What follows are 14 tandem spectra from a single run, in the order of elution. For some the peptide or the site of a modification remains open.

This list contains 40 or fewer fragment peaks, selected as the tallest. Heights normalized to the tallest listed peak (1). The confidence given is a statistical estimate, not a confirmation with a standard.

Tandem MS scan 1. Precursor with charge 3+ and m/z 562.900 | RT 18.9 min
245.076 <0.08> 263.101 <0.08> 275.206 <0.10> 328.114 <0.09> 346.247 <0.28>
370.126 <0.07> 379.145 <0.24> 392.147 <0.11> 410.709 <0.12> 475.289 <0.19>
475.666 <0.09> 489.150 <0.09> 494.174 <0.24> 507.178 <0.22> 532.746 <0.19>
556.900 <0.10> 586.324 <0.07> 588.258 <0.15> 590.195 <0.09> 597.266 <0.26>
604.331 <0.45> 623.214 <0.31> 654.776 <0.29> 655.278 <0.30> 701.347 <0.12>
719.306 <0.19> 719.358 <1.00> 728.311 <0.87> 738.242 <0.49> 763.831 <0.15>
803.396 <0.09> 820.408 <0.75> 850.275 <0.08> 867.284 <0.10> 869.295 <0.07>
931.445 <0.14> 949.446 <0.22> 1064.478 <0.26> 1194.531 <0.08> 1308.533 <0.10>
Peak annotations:
y2 275.21
y3 346.25
y4 475.29
y5 604.33
y6 719.36
y7 820.41
y7 2+ 410.71
y8 949.45
y9 1064.48
y9 2+ 532.75
y10 2+ 597.27
y11 1308.53
y11 2+ 654.78
y12 2+ 728.31
y13 2+ 763.83
b3 379.15
b4 494.17
b5 623.21
b6 738.24
b7 867.28
y5-H2O 586.32
y6-H2O 701.35
y8-H2O 931.45
y10-H2O 2+ 588.26
y12-H2O 2+ 719.31
precursor-H2O 3+ 556.90
internal DE 245.08
internal FD 263.10
internal FDE 392.15
internal DEDE 489.15
y11 2+ isotope 655.28
Proposed sequence: C[+57.0215]AFDEDETDEQ[+0.9840]AKK
Reliability: 99%
Mods: carbamidomethylation on C1 and deamidation on Q11 | Molecular formula: C68H103N17O31S | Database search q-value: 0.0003 | Order not fixed by the main ion series: none

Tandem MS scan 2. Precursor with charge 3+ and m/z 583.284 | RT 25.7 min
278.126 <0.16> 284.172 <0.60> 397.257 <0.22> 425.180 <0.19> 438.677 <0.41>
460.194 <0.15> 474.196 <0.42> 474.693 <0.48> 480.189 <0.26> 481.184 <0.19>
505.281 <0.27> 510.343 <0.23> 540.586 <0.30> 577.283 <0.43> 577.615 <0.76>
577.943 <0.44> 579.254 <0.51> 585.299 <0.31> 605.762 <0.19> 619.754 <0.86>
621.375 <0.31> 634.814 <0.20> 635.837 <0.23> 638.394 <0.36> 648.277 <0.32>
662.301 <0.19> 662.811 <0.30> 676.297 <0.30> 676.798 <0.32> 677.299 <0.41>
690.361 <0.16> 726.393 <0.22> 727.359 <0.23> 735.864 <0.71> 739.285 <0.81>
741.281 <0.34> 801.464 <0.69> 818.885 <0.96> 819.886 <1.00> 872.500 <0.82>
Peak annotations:
y2 284.17
y3 397.26
y4 510.34
y5 638.39
y6 801.46
y7 872.50
y8 2+ 505.28
y9 2+ 585.30
b4 480.19
b5 579.25
b6 739.29
b7 2+ 438.68
b8 2+ 474.20
b10 2+ 619.75
b11 2+ 676.30
y5-NH3 621.38
precursor-H2O 3+ 577.28
precursor-NH3 3+ 577.62
b8 2+ isotope 474.69
b11 2+ isotope 676.80
b11 2+ 2nd isotope 677.30
Proposed sequence: [+27.9949]-HQADVC[+57.0215]HAYQILHK
Reliability: 85%
Mods: formylation on the N-terminus and carbamidomethylation on C6 | Molecular formula: C76H114N24O22S | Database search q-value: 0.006 | Order not fixed by the main ion series: H1-D4, H13-K14

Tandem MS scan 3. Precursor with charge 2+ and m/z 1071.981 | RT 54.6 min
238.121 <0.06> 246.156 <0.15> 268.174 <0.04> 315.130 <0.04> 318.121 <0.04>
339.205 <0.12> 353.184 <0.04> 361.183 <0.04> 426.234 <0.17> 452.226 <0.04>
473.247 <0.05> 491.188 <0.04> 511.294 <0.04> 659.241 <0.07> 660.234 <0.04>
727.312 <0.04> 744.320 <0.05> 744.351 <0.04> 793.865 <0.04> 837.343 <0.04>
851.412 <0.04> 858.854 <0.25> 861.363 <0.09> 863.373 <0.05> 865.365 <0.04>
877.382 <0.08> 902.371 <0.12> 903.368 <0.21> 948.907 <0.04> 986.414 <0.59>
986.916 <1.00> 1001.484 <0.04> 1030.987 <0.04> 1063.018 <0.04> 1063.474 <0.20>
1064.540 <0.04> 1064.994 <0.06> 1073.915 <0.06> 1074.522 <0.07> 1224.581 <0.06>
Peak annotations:
y2 246.16
y3 361.18
y8 877.38
y11 1224.58
b8 861.36
b18 2+ 948.91
Proposed sequence: DAMTEEIAGPHIC[+57.0215]GEGIDAR selected as M+1
Reliability: 70%

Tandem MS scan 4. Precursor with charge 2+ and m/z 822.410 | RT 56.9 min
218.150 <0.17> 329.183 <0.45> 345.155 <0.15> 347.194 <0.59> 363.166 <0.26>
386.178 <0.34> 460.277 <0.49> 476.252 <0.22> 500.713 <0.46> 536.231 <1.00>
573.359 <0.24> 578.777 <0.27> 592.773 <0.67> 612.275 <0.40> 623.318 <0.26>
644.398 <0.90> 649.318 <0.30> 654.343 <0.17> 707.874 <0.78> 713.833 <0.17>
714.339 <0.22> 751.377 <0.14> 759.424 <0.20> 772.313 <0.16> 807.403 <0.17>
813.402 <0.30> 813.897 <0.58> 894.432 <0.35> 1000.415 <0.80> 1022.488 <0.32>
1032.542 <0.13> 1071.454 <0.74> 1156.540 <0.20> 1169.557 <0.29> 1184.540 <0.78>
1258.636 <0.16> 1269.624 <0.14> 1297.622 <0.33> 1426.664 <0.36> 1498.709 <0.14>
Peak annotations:
y2 218.15
y3 347.19
y4 460.28
y5 573.36
y6 644.40
y7 759.42
y9 1032.54
y11 1258.64
y12 2+ 707.87
b3 386.18
b5 612.28
b6 772.31
b8 1000.42
b8 2+ 500.71
b9 1071.45
b9 2+ 536.23
b10 1184.54
b10 2+ 592.77
b11 1297.62
b11 2+ 649.32
b12 1426.66
b12 2+ 713.83
y3-H2O 329.18
a10 1156.54
a11 1269.62
precursor-H2O 2+ 813.40
precursor-NH3 2+ 813.90
b12 2+ isotope 714.34
Proposed sequence: NDRPEC[+57.0215]LDALIEAK
Reliability: 99%
Mods: carbamidomethylation on C6 | Molecular formula: C68H114N20O25S | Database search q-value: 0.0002 | Order not fixed by the main ion series: N1-D2, P4-E5, A13-K14

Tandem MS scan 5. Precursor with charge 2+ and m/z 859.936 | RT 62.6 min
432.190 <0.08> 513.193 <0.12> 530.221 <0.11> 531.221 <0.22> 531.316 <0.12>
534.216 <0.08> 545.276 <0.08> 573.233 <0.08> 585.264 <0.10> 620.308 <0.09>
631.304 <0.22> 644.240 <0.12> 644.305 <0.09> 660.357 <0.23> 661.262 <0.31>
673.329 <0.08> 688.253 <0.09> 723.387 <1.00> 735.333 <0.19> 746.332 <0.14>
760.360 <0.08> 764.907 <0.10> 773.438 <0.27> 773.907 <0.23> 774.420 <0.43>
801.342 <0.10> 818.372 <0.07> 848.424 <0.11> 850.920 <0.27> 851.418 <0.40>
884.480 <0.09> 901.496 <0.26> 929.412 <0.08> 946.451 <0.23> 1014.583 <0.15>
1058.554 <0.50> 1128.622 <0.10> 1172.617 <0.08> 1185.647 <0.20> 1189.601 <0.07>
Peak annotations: nothing assigned
Proposed sequence: not identified

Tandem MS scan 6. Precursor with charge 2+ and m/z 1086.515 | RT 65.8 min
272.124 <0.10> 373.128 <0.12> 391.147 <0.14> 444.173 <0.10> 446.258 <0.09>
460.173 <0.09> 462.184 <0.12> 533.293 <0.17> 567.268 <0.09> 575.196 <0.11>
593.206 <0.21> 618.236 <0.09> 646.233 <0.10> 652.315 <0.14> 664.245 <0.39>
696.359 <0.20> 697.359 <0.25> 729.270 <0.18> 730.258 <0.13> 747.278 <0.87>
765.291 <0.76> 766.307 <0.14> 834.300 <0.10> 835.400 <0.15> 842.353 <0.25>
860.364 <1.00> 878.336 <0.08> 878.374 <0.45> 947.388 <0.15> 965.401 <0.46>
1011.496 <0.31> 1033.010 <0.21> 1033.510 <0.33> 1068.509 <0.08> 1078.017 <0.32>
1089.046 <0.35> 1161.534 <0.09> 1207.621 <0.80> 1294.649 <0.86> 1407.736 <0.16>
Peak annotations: nothing assigned
Proposed sequence: none found

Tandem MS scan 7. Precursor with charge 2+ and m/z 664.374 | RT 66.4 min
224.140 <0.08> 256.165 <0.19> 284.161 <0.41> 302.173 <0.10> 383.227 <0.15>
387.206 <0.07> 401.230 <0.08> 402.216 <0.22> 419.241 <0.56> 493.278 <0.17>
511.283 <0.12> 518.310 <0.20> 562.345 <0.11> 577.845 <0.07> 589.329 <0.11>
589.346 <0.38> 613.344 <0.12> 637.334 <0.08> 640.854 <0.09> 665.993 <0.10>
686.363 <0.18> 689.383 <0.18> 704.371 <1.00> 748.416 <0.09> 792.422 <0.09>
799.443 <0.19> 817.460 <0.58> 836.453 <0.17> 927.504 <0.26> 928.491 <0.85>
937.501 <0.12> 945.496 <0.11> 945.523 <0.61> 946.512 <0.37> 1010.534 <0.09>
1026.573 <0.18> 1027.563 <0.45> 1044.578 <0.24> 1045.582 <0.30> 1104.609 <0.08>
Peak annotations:
y3 419.24
y4 518.31
y5 589.35
y6 704.37
y7 817.46
y8 945.52
y9 1044.58
b3 284.16
b4 383.23
b5 511.28
y3-H2O 401.23
y3-NH3 402.22
y6-H2O 686.36
y7-H2O 799.44
y8-H2O 927.50
y8-NH3 928.49
y9-H2O 1026.57
y9-NH3 1027.56
b5-H2O 493.28
b8-H2O 792.42
a3 256.17
y9 isotope 1045.58
Proposed sequence: ST[-18.0106]IVQIDAVPFR
Reliability: 45%
Also possible: S[-18.0106]TIVQIDAVPFR [35%]
Same sequence; the site is what is uncertain.

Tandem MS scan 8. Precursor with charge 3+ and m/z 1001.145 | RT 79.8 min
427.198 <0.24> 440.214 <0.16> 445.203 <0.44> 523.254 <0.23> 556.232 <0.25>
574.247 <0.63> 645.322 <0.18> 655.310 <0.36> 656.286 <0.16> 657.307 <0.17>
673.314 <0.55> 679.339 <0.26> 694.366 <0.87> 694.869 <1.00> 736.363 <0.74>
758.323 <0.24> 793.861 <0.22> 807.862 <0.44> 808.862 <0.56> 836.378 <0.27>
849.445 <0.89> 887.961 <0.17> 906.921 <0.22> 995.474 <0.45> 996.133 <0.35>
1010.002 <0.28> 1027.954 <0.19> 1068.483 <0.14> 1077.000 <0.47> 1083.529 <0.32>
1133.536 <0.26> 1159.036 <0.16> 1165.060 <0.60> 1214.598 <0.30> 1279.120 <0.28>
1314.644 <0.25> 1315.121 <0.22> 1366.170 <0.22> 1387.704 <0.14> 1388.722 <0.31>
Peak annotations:
y5 523.25
y7 679.34
y8 736.36
y9 849.45
y14 2+ 694.37
y17 2+ 887.96
y19 2+ 1010.00
y20 2+ 1083.53
y21 2+ 1165.06
y22 2+ 1214.60
y23 2+ 1279.12
y24 2+ 1314.64
b5 445.20
b6 574.25
b7 673.31
b8 836.38
b13 2+ 758.32
b14 2+ 807.86
b19 2+ 1077.00
b20 2+ 1133.54
b5-H2O 427.20
b6-H2O 556.23
b7-H2O 655.31
b7-NH3 656.29
b19-NH3 2+ 1068.48
a7 645.32
precursor-NH3 3+ 995.47
internal PVEN 440.21
y14 2+ isotope 694.87
Proposed sequence: ASNTAEVYFEDC[+57.0215]KVPVENVLGGVGN[+0.9840]GFK
Reliability: 85%
Mods: carbamidomethylation on C12 and deamidation on N25 | Molecular formula: C132H201N33O45S | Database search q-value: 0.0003 | Order not fixed by the main ion series: A1-T4, E10-D11, C12-K13, P15-V19, G22-V23, G24-K28

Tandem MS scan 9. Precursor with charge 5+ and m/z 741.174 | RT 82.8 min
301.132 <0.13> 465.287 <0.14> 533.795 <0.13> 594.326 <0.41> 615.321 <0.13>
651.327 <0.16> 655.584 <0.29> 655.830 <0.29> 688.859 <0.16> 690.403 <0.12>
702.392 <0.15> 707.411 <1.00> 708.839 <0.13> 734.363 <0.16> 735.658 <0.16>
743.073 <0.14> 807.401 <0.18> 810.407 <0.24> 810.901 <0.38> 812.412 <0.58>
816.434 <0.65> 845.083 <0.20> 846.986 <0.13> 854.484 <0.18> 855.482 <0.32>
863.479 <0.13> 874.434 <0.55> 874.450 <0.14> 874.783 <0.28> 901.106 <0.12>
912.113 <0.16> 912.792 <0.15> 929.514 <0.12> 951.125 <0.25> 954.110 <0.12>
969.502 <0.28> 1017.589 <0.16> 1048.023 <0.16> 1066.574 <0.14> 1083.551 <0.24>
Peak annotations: nothing assigned
Proposed sequence: unassigned

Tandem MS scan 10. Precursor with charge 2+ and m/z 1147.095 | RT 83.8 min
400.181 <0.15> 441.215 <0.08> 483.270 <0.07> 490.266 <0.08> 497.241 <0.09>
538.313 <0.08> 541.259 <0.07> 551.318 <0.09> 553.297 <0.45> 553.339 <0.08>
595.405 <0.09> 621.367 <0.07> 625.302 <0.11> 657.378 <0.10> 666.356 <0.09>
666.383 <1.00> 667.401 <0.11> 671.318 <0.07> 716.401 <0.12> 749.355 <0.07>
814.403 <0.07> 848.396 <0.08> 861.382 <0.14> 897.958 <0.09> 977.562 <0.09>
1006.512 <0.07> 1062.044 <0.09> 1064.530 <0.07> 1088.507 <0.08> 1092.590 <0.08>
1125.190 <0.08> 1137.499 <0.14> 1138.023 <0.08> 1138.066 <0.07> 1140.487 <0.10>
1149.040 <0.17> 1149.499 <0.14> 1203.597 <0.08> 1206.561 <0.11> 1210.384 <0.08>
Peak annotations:
y8 861.38
y10 1088.51
y15 2+ 814.40
y20 2+ 1062.04
b6 553.30
b7 666.38
b10 977.56
b11 1092.59
y17-NH3 2+ 897.96
Proposed sequence: IGDPVALPLTDIINNNGAS[+27.9949]TNR
Reliability: 20%
Also possible: IGDPVALPLTDIINNNGAST[+27.9949]NR [15%]
Same sequence; the site is what is uncertain.

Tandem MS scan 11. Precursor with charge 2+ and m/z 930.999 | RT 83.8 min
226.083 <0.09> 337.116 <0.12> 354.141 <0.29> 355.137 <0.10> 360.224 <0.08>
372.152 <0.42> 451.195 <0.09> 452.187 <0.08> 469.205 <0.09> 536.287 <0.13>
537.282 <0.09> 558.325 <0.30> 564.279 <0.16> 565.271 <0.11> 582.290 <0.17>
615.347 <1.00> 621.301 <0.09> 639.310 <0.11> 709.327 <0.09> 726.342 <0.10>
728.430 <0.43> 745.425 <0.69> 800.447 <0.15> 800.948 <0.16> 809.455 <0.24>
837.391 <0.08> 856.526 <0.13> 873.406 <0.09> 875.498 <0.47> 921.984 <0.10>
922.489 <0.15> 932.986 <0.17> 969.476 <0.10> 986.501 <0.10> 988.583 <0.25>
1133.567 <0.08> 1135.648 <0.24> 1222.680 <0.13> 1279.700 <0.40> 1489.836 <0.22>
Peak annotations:
y4 360.22
y6 558.33
y7 615.35
y8 728.43
y9 875.50
y10 988.58
y11 1135.65
y12 1222.68
y13 1279.70
y15 1489.84
y15 2+ 745.43
y16 2+ 809.46
b3 372.15
b4 469.21
b5 582.29
b6 639.31
b7 726.34
b8 873.41
b9 986.50
b10 1133.57
y16-H2O 2+ 800.45
y16-NH3 2+ 800.95
b2-H2O 226.08
b3-H2O 354.14
b4-H2O 451.20
b5-H2O 564.28
b6-H2O 621.30
b9-NH3 969.48
precursor-H2O 2+ 921.98
precursor-NH3 2+ 922.49
Proposed sequence: QN[+0.9840]QPIGSFLFLGPTGVGK
Reliability: 70%
Also possible: Q[+0.9840]NQPIGSFLFLGPTGVGK [25%]
Same sequence; the site is what is uncertain.

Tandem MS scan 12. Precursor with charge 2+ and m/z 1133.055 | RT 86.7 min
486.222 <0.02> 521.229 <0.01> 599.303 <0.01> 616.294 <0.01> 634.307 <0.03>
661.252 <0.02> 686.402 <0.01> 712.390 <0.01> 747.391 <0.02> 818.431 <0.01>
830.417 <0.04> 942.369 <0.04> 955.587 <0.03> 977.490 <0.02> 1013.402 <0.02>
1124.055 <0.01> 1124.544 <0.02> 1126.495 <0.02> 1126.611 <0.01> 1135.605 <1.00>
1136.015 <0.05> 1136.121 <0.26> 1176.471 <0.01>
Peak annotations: nothing assigned
Proposed sequence: not identified

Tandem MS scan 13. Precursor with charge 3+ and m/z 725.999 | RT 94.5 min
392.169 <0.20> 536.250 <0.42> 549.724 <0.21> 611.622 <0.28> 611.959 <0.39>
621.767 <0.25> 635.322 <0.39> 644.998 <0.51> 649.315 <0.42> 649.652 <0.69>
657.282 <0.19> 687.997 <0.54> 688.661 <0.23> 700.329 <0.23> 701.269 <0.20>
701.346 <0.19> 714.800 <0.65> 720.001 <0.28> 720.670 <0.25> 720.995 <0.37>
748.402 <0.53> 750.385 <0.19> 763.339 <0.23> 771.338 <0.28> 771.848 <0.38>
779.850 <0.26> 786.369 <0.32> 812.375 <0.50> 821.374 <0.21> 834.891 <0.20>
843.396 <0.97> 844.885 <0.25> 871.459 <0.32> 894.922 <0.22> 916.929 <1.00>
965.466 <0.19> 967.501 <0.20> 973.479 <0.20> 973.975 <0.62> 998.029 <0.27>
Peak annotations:
y5 536.25
y6 635.32
y7 748.40
y15 2+ 786.37
y16 2+ 843.40
y17 2+ 916.93
y17 3+ 611.62
y18 2+ 973.48
y18 3+ 649.32
y16-NH3 2+ 834.89
precursor-H2O 3+ 720.00
y17 3+ isotope 611.96
y18 3+ isotope 649.65
Proposed sequence: DDLFNTNATIVADLVSAC[+57.0215]AK with a calcium ion in place of two protons (+37.947 Da); the site is not settled
Reliability: 40%

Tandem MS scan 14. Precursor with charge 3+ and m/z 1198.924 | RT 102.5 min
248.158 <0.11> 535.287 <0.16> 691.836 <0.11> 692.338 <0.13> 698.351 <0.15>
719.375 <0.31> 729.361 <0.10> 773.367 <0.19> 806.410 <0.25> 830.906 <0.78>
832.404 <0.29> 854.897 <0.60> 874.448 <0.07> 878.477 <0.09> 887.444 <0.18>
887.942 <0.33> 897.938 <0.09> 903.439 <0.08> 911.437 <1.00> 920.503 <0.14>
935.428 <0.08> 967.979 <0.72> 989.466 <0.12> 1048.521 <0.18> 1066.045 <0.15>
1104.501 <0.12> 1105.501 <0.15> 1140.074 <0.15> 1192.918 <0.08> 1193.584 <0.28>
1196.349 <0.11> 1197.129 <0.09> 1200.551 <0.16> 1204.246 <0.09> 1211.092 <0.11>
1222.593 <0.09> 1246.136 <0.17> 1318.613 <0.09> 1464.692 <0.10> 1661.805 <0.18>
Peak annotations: nothing assigned
Proposed sequence: no peptide assigned

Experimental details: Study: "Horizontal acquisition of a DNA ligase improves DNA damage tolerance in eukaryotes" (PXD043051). The sample analysed here came from Adineta vaga. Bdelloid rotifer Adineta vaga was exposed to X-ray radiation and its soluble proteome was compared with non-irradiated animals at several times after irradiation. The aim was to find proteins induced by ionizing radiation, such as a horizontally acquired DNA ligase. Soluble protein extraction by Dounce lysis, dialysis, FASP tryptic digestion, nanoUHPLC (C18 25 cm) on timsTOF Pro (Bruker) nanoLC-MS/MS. Recorded for this sample: material: whole animal soluble protein extract. The digestion used trypsin. Which instrument? timsTOF Pro.